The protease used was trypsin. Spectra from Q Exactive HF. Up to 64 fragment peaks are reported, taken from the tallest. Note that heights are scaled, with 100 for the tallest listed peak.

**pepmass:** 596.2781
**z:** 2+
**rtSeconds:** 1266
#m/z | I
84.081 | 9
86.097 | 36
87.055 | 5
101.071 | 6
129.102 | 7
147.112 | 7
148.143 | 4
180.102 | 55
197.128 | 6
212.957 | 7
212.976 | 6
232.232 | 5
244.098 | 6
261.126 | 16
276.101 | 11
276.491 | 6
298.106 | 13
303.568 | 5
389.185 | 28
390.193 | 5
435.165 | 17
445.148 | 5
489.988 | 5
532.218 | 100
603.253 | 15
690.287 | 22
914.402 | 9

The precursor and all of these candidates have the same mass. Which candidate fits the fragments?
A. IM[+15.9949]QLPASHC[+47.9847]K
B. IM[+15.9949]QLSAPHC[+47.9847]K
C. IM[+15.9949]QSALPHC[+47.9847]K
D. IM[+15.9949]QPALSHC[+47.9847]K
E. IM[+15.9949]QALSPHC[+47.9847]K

Answer: B, IM[+15.9949]QLSAPHC[+47.9847]K. The b and y ions that match come to 6 for A, 8 for B, 6 for C, 5 for D and 6 for E.

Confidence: probable, 90%
Fragment assignments: {"84.08": "K-NH3 immonium", "86.10": "L/I immonium", "101.07": "Q immonium", "129.10": "y(1)-H2O", "147.11": "y(1)", "197.13": "b(2)-CH4SO", "261.13": "b(2)", "276.10": "M[+15.9949]Q internal", "298.11": "y(2)", "389.19": "b(3)", "435.17": "y(3)", "532.22": "y(4)", "603.25": "y(5)", "690.29": "y(6)", "914.40": "y(8)-NH3"}